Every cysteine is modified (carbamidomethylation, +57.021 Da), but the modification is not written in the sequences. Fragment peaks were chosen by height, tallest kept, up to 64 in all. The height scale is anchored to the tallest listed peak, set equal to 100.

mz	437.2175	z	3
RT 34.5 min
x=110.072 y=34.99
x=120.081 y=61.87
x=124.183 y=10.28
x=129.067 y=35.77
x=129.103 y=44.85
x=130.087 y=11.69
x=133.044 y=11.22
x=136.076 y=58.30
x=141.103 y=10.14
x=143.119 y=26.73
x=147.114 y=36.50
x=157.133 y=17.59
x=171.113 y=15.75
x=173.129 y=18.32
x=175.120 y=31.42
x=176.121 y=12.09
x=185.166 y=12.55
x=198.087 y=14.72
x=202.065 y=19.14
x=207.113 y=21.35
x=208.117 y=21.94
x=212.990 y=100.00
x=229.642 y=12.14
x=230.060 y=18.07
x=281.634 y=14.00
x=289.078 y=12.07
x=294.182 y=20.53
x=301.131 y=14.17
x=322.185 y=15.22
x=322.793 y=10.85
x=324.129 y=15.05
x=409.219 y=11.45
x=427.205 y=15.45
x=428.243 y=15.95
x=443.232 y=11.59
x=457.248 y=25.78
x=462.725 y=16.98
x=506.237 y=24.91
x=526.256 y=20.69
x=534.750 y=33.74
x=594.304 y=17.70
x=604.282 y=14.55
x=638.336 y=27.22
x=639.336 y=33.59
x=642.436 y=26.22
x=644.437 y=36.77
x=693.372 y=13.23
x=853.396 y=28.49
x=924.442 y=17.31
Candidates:
* GALGSACVHYFK: 99%
PTMs: only the fixed ones; Error: +1.7 ppm; Explained intensity: 44%; Backbone bonds with an ion: 10 of 11; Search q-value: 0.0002; Protein: Dihydropteridine reductase (qdpra, A7YT77); Position in protein: 14-25; Taxon: Danio rerio; Order not fixed by the main ion series: G1-A2
Peak labels:
* 120.081 = immonium F
* 136.076 = immonium Y
* 129.103 = y1-H2O+
* 147.114 = y1+
* 129.067 = b2+
* 110.072 = immonium H
* 534.750 = y9++
* 853.396 = b9+
* 457.248 = b6+
* 506.237 = y8++
* 294.182 = y2+
* 594.304 = y4+
* 924.442 = y7+
* 462.725 = y7++
* 427.205 = b9++
* 693.372 = y5+
* 130.087 = y1-NH3+
* 133.044 = immonium C(cam)

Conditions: Organism: Danio rerio. Experimental condition: material: gastrointestinal tract. Cleaved with trypsin. Spectra from Q Exactive HF, fragmentation method HCD.